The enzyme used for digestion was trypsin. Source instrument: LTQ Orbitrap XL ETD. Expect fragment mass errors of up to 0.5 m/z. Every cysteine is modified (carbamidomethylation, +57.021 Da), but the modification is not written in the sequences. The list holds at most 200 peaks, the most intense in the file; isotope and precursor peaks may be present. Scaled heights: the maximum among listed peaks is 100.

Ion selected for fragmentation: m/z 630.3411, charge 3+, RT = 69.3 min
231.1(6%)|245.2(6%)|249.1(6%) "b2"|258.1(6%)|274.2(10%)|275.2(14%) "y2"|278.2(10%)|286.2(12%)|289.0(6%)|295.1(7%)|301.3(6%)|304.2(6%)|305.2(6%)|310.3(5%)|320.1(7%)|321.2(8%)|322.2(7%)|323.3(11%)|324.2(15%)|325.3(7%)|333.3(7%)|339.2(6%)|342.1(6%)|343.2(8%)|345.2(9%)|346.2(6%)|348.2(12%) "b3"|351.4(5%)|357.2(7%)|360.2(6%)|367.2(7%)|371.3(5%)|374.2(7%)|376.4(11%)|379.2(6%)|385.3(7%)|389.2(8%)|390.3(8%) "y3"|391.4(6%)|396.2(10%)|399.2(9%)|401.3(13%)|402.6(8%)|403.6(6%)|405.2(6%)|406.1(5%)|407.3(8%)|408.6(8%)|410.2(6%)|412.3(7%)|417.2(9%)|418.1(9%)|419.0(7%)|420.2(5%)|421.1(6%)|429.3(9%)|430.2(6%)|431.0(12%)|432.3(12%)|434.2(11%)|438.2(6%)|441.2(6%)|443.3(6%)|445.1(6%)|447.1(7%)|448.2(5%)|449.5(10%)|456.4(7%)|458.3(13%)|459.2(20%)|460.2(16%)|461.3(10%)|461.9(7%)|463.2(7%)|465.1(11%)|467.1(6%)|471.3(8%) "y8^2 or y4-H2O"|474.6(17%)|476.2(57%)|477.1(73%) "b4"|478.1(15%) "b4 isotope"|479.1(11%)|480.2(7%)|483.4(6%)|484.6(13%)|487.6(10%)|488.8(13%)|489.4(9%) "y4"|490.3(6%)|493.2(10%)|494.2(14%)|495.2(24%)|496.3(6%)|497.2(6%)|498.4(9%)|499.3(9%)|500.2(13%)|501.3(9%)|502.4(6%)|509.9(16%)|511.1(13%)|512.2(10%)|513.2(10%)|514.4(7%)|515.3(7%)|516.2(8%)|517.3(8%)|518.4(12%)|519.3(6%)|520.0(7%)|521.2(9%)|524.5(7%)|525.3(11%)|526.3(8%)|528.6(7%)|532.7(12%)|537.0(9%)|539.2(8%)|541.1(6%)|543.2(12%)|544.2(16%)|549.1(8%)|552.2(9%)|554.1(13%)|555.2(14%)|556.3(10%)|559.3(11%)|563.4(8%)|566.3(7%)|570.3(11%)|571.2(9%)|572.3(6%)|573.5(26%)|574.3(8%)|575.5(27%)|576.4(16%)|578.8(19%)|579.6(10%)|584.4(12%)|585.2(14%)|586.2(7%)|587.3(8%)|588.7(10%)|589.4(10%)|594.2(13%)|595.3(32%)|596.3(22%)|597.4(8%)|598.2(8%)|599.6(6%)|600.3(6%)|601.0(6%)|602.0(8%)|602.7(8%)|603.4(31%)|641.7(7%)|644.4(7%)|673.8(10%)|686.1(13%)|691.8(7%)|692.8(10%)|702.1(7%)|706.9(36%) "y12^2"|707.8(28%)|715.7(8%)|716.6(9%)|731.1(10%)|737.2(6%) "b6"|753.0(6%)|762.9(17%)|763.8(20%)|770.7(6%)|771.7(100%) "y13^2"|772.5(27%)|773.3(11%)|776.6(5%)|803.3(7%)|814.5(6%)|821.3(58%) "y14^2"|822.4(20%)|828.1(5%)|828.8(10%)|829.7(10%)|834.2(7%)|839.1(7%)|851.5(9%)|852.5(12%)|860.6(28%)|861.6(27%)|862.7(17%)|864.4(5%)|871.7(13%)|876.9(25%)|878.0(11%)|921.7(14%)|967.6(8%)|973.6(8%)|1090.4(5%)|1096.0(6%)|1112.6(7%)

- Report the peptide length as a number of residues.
  Peptide length = 16 residues.

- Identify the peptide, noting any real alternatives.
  {"M(+15.99)TVEMENPLILLVDKK": 0.99}

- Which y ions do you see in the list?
  y2, y3, y4, y12, y13 and y14.

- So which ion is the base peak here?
  m/z: 771.7 | Ion: y13^2 | Description: the last 13 residues (EMENPLILLVDKK), charge 2+